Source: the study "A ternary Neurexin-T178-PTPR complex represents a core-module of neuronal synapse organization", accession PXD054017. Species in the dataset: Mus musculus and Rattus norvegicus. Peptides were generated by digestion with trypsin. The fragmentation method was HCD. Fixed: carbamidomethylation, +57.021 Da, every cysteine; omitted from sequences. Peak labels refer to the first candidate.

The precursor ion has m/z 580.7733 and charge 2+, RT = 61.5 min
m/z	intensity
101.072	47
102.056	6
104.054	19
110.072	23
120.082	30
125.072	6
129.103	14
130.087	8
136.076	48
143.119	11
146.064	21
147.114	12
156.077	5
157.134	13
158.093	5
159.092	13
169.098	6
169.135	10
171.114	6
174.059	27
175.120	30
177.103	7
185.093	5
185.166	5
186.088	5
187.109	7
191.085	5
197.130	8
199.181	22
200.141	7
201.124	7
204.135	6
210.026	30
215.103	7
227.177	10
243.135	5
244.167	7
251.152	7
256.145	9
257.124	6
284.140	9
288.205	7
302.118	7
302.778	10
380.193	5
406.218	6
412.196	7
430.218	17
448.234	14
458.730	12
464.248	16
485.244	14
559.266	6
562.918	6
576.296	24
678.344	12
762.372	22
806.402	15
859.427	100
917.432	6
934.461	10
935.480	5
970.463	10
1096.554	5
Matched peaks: 175.120: y1 +R, 288.205: y2 +L, 448.234: y3 +C, 576.296: y4 +Q, 762.372: y5 +W, 859.427: y6 +P, 430.218: y6^2+, 174.059: b1 +(ac)-M, 302.118: b2 +Q, 158.093: y1-NH3, 559.266: y4-NH3, 970.463: y7-NH3, 146.064: a1, 101.072: immonium Q, 104.054: immonium M, 159.092: immonium W
Shortlist:
1. (ac)-MQPWQCLR - 0.99
Chemical formula: C50H77N15O13S2 | Theoretical neutral mass: 1159.5267 Da | Mass error: +4.6 ppm | Bonds covered: 7 of 7 | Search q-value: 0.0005 | Neutral mass: 1159.532 Da